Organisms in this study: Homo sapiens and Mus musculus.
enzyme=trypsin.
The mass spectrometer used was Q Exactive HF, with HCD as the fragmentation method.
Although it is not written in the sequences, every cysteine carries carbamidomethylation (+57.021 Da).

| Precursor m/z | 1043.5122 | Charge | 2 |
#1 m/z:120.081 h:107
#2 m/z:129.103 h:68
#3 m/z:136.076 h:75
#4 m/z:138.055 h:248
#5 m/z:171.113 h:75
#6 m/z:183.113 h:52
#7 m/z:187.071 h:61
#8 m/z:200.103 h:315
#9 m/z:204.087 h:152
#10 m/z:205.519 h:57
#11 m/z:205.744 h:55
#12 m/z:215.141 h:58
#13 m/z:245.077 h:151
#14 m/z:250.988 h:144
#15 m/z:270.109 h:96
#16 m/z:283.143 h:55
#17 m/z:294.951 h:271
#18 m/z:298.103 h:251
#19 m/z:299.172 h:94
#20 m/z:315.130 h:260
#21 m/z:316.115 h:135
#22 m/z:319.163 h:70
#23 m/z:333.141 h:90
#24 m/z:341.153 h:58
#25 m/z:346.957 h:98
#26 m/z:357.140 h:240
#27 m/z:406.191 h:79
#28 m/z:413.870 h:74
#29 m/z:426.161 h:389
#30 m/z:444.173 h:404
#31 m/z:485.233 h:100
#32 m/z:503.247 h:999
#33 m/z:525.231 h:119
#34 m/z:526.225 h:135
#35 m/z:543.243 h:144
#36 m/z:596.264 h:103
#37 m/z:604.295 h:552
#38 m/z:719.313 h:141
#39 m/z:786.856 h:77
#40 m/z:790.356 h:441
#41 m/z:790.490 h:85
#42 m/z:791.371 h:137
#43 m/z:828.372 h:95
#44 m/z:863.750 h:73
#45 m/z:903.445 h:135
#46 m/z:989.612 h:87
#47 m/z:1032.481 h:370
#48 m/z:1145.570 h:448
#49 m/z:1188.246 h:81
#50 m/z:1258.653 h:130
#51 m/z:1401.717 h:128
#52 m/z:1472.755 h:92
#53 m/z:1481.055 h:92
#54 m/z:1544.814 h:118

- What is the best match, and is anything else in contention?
  - EDAQVAAE[Methyl]ILEIADTPSGDK: probable, 90%

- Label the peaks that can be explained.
  319.163 = y3; 406.191 = y4; 503.247 = y5; 604.295 = y6; 719.313 = y7; 790.356 = y8; 903.445 = y9; 1032.481 = y10; 1145.570 = y11; 1258.653 = y12; 1401.717 = y13; 1472.755 = y14; 245.077 = b2; 316.115 = b3; 444.173 = b4; 543.243 = b5; 828.372 = b8; 129.103 = y1-H2O; 485.233 = y5-H2O; 298.103 = b3-H2O; 426.161 = b4-H2O; 525.231 = b5-H2O; 526.225 = b5-NH3; 596.264 = b6-H2O; 171.113 = internal VA; 187.071 = internal DA; 200.103 = internal AQ; 299.172 = internal AQV; 315.130 = internal DAQ; 357.140 = internal PSGD